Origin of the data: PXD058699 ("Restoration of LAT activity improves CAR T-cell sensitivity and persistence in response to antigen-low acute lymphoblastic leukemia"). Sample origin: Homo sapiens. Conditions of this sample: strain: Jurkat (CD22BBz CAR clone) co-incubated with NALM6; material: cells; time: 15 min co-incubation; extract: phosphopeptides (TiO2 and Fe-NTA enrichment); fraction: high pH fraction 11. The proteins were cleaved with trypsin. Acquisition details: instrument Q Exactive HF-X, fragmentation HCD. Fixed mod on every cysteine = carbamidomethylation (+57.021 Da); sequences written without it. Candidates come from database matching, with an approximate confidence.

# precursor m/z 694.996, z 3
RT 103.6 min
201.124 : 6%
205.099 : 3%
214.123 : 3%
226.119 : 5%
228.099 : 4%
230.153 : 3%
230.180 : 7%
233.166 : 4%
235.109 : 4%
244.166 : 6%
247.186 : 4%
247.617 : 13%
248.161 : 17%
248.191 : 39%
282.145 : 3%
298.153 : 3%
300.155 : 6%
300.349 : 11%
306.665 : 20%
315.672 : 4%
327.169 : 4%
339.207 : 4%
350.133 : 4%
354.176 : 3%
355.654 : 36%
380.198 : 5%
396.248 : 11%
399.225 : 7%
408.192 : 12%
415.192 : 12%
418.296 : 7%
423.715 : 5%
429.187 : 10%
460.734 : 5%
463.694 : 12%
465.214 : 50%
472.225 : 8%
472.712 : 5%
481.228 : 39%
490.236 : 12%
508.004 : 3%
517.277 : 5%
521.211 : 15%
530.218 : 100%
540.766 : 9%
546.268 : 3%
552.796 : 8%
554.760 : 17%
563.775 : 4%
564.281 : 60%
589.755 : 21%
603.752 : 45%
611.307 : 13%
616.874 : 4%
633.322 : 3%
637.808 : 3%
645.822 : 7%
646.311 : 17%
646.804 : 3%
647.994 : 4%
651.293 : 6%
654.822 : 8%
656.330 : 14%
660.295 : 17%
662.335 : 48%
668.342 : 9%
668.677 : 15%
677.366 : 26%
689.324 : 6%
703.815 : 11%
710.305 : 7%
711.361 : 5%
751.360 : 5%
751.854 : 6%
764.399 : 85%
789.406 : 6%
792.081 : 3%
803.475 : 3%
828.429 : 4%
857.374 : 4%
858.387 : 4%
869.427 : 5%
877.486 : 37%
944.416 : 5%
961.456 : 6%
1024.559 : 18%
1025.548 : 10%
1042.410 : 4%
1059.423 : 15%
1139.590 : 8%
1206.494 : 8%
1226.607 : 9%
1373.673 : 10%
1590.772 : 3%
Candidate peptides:
#1 RRT(ph)TDFSDFLSIVGCTK: moderate
#2 RRTT(ph)DFSDFLSIVGCTK: very low
Positional isomers that this scan does not fully resolve.
Taxon: Homo sapiens | Observed mass: 2081.966 Da
Peak annotations for the first candidate: 201.124 internal LS; 230.153 y2-H2O; 235.109 internal FS; 247.617 b3++; 248.161 y2; 306.665 b5-H3PO4++; 350.133 internal DFS; 355.654 b5++; 380.198 b6-H3PO4++; 396.248 b3-H3PO4; 408.192 y3; 423.715 b7-H3PO4++; 429.187 b6++; 463.694 b7-H2O++; 465.214 y4; 472.712 b7++; 481.228 b8-H3PO4++; 521.211 b8-H2O++; 530.218 b8++; 546.268 y5-H2O; 554.760 b9-H3PO4++; 564.281 y5; 603.752 b9++; 611.307 b10-H3PO4++; 651.293 b10-H2O++; 654.822 b11-H3PO4++; 660.295 b10++; 662.335 precursor-H3PO4+++; 677.366 y6; 689.324 precursor-NH3+++; 703.815 b11++; 710.305 b5; 711.361 b12-H3PO4++; 751.360 b12-H2O++; 764.399 y7; 789.406 b14-H3PO4++; 857.374 b6; 869.427 b15-H3PO4++; 877.486 y8; 944.416 b7; 961.456 b8-H3PO4; 1024.559 y9; 1042.410 b8-NH3; 1059.423 b8; 1139.590 y10; 1206.494 b9; 1226.607 y11; 1373.673 y12